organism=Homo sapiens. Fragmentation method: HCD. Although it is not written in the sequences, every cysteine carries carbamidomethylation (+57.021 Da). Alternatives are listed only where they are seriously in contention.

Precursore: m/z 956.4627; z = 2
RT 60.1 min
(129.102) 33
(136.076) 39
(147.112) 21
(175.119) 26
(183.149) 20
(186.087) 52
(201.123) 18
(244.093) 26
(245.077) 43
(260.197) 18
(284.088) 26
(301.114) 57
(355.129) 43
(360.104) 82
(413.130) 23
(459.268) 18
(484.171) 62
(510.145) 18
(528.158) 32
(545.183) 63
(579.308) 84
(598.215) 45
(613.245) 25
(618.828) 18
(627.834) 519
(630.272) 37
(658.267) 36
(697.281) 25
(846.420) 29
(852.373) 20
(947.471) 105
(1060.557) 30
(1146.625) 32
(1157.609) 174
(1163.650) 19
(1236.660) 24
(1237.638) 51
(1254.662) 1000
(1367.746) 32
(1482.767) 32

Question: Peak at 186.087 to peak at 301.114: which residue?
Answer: The residue matching the gap of 115.027 is aspartate (D), residue mass 115.027.

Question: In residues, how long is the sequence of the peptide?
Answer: It has 17 residues.

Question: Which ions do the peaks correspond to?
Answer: 175.119 y1; 459.268 y4; 846.420 y7; 947.471 y8; 1060.557 y9; 1157.609 y10; 579.308 y10 2+; 1254.662 y11; 627.834 y11 2+; 1367.746 y12; 1482.767 y13; 186.087 b2; 301.114 b3; 545.183 b5; 658.267 b6; 852.373 b8; 1236.660 y11-H2O; 1237.638 y11-NH3; 618.828 y11-H2O 2+; 284.088 b3-NH3; 413.130 b4-NH3; 528.158 b5-NH3; 630.272 a6; 244.093 QD internal; 245.077 DE internal; 360.104 DED internal

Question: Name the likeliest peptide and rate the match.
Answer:
1. GQDEDIPPITCVQNGLR (prob. 99%)

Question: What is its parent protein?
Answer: Collagen alpha-1(I) chain (COL1A1, P02452), residues 30 to 46.

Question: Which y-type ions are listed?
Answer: y1, y4, y7, y8, y9, y10, y11, y12 and y13.

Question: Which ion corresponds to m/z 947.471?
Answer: For m/z 947.471, the assignment is y8: the last 8 residues (TCVQNGLR), charge 1+.